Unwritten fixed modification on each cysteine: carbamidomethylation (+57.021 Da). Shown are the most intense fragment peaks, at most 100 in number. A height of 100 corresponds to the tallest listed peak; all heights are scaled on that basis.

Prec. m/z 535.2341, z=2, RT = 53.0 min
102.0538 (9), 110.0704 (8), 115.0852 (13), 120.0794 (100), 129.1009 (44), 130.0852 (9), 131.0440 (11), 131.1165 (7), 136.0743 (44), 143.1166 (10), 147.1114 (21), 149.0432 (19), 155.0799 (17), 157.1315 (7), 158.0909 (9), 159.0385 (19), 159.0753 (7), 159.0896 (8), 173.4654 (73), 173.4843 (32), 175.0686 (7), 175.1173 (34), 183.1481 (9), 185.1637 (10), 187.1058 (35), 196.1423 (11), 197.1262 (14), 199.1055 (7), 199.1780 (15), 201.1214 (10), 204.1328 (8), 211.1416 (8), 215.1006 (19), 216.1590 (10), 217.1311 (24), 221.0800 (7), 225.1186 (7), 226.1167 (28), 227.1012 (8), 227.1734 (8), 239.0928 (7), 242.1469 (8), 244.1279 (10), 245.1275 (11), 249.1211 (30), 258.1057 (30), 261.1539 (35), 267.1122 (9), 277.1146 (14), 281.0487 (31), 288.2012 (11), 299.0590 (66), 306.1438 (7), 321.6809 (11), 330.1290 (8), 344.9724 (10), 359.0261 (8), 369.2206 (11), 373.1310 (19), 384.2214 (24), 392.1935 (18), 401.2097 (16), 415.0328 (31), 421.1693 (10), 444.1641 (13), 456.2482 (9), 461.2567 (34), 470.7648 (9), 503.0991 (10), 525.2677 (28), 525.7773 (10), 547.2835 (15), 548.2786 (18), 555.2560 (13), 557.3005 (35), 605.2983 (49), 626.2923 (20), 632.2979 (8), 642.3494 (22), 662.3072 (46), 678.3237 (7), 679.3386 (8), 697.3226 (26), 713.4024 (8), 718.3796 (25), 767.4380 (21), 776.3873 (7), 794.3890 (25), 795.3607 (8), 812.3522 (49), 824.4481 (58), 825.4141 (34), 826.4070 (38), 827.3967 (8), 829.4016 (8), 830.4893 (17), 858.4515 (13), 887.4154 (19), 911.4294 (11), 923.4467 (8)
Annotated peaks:
m/z 147.11: y1 +K
m/z 261.15: y2 +N
m/z 392.19: y3 +M
m/z 555.26: y4 +Y
m/z 626.29: y5 +A
m/z 697.32: y6 +A
m/z 812.35: y7 +D
m/z 911.43: y8 +V
m/z 159.04: b1 +[Carbamyl]-D
m/z 258.11: b2 +V
m/z 373.13: b3 +D
m/z 444.16: b4 +A
m/z 129.10: y1-H2O
m/z 130.09: y1-NH3
m/z 244.13: y2-NH3
m/z 131.04: a1
m/z 136.07: immonium Y
Best candidate: [Carbamyl]-DVDAAYMNK (confidence 0.90)
Error: -0.9 ppm; Matched intensity: 20%; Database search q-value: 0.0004; Stretches of unproven order: none

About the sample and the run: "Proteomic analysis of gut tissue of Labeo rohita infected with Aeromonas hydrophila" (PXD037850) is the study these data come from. Organism(s): Labeo rohita. Protease: trypsin. Mass spectrometer Orbitrap Fusion, fragmentation HCD.